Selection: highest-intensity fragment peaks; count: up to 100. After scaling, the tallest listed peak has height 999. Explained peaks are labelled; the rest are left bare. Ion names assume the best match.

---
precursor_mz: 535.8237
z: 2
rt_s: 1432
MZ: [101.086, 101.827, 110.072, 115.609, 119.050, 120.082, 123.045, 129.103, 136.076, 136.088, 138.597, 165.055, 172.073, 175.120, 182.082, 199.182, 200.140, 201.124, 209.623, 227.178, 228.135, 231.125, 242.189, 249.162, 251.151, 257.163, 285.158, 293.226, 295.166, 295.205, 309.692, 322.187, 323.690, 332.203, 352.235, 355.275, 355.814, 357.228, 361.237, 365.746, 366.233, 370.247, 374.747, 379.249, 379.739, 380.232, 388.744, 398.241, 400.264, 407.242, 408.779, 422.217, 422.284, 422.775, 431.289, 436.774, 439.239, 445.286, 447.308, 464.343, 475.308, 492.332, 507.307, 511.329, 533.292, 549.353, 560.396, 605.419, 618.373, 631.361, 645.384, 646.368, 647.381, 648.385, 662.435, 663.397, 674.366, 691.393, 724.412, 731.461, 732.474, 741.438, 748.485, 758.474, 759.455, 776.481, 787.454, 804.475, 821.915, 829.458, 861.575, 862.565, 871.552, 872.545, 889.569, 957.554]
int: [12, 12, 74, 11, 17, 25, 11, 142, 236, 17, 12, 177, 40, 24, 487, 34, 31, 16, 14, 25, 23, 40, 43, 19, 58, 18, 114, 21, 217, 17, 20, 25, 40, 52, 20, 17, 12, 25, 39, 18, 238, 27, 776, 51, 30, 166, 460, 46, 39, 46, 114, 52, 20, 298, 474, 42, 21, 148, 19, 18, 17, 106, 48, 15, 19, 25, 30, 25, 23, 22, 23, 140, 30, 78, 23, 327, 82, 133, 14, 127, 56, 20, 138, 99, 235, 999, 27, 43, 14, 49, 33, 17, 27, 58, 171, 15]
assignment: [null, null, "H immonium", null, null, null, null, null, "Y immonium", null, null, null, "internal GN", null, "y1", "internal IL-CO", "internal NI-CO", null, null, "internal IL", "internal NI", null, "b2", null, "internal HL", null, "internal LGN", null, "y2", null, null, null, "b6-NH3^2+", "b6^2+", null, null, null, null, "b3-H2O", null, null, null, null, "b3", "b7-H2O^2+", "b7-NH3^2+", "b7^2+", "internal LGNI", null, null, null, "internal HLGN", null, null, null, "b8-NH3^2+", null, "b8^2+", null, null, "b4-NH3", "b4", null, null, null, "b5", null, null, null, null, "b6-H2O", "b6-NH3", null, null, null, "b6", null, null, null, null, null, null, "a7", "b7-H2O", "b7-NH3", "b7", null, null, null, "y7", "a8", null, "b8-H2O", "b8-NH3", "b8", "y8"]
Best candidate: LKHLGNILY
Chance of being right: 99%
Molecular formula: C51H83N13O12
Calculated monoisotopic mass: 1069.6284 Da
Error: +4.1 ppm
Bonds covered: 8 of 8
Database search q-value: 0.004
Measured neutral mass: 1069.633 Da
Cleavage: one end was not made by the enzyme
Order not fixed by the main ion series: none

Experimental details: Sample origin: Desulfofundulus sp. TPOSR. Conditions of this sample: strain: TPOSR (DSM 110707); genome: GCF_011393055.1; material: cells; treatment: lactate (20 mM) as electron donor; time: mid-exponential phase. The protein sample was treated with trypsin for digestion. The instrument was Orbitrap Exploris 480, and the fragmentation method was HCD.